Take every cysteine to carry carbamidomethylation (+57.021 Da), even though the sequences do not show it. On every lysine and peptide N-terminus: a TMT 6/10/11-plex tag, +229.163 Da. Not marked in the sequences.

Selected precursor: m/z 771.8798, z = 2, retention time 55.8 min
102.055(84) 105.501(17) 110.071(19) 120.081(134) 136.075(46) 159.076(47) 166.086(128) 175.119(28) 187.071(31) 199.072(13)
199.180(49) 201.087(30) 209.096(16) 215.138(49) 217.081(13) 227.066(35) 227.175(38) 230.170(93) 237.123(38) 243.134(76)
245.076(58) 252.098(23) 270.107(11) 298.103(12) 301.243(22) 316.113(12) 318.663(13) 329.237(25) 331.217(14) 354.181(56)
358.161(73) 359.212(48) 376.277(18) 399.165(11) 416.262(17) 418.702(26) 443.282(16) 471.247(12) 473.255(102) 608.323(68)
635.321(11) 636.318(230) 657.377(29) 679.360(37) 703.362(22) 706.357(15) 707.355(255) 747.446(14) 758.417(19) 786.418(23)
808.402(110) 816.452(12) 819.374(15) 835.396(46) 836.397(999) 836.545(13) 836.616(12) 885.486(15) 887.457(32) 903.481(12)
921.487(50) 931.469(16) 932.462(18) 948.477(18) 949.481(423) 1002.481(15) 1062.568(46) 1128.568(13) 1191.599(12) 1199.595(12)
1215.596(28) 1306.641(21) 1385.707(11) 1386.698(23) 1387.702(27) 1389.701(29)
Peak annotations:
102.06 → immonium E
120.08 → immonium F
136.08 → immonium Y
159.08 → DA-CO internal
166.09 → y1
187.07 → DA internal
199.18 → LL-CO internal
201.09 → AE internal
215.14 → EL-CO internal
217.08 → ED-CO internal
227.07 → ED-H2O internal
227.18 → LL internal
230.17 → cleaved tag
237.12 → y2
243.13 → EL internal
245.08 → ED internal
298.10 → EDA-H2O internal
316.11 → EDA internal
331.22 → a1
358.16 → LED internal
359.21 → b1
471.25 → LLED internal
473.26 → b2
608.32 → a3
636.32 → b3
679.36 → a4
707.36 → b4
808.40 → a5
819.37 → b5-NH3
836.40 → b5
921.49 → a6
931.47 → b6-H2O
932.46 → b6-NH3
949.48 → b6
1062.57 → b7
1191.60 → b8
1306.64 → b9
Suggested sequence: ENYAELLEDAF
P(correct): 0.99
Modifications: only the fixed ones
Molecular formula: C67[13C]4H104N13[15N]O24
Theoretical neutral mass: 1541.7452 Da
Share of listed intensity explained: 82%
Bond coverage: 10 of 10
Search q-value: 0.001
Organism: Homo sapiens
Observed mass: 1541.745 Da
Stretches of unproven order: none

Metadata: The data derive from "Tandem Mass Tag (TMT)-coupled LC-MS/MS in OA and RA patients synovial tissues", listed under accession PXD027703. Taxonomy: Homo sapiens. Quantitative proteomics comparing synovial tissue from rheumatoid arthritis and osteoarthritis patients undergoing joint replacement. Patient samples were pooled into three groups per disease, TMT-labelled, combined into one multiplex and fractionated by high pH reversed phase; each run is one fraction of the mixed sample. The sample: run type: fraction series; material: synovial tissue; mixed groups: rheumatoid arthritis pools and osteoarthritis pools; extract: high pH reversed-phase peptide fraction. Protein digestion was performed with trypsin. Setup: Q Exactive, HCD.